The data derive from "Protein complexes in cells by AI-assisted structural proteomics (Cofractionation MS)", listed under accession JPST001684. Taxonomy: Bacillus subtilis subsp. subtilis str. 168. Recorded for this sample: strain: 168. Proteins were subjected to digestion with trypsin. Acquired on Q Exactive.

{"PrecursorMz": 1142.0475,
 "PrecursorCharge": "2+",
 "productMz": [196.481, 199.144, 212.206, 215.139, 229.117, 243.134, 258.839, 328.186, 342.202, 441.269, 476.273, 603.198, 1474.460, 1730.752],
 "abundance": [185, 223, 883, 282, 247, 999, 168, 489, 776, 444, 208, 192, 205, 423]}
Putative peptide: VE[Methyl]VVIPEEYM[Oxidation]GDIMGDITSR (unlikely); or VE[Methyl]VVIPEEYMGDIM[Oxidation]GDITSR (unlikely)
The fragments leave the site open.
Assignments for the first candidate: 199.144 is internal VV | 215.139 is a2 | 229.117 is internal DI | 243.134 is b2 | 342.202 is b3 | 441.269 is b4 | 476.273 is y4